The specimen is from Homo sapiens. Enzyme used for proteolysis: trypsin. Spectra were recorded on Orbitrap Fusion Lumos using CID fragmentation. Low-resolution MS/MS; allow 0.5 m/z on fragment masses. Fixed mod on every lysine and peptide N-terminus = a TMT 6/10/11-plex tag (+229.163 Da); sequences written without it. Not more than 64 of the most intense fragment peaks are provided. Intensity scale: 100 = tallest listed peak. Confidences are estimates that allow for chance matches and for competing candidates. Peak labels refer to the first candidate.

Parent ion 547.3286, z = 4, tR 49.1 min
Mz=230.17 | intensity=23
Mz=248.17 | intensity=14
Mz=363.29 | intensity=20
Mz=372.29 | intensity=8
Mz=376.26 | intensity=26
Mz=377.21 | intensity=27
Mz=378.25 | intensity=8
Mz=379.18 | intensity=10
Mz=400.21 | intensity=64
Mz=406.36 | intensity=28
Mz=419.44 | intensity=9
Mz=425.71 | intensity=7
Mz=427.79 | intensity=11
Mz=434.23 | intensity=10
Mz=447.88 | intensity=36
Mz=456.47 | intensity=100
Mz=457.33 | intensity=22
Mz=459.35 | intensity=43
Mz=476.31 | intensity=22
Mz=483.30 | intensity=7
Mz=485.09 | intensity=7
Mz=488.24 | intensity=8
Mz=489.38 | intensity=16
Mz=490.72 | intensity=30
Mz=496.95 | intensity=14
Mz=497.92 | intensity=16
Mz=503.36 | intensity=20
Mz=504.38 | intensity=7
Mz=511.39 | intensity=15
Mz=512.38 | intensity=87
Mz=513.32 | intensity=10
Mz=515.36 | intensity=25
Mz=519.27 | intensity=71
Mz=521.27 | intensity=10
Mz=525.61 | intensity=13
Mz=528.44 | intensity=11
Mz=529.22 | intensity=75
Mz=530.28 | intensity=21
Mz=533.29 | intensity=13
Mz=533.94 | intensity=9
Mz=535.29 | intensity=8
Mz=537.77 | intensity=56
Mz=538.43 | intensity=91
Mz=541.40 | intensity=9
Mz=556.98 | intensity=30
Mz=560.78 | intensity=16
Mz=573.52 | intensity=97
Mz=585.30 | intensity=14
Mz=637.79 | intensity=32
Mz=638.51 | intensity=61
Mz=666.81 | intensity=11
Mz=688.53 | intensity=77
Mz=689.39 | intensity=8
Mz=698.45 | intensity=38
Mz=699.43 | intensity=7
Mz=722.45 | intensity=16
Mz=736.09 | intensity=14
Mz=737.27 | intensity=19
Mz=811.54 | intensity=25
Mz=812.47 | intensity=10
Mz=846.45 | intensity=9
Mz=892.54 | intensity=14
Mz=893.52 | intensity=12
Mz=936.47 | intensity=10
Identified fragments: 456.47 b(2) or y(6) 2+; 573.52 y(8) 2+; 512.38 b(7)-H2O 2+; 688.53 y(10) 2+; 638.51 b(9) 2+; 537.77 y(7) 2+; 459.35 y(10) 3+; 698.45 b(4); 637.79 y(9) 2+; 556.98 b(8) 2+; 376.26 y(1); 811.54 b(5); 363.29 y(4) 2+; 489.38 y(2); 585.30 b(3); 666.81 b(10) 2+; 427.79 y(5) 2+; 812.47 b(5) isotope; 521.27 b(7) 2+; 699.43 b(4) isotope; 425.71 y(9) 3+
Candidates:
1) IIELLTEAYGEVHIK (0.99)
Modified residues: only the fixed ones; Molecular formula: C96[13C]8H170N20[15N]2O28; Calculated monoisotopic mass: 2185.2764 Da; Precursor error: +4.1 ppm; Explained intensity: 47%; Cleavages seen: 11 of 14; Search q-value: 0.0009; Source protein: Amyloid-beta A4 precursor protein-binding family A member 3 (APBA3, O96018); Protein positions: 542-556; Stretches of unproven order: I1-E3, V12-H13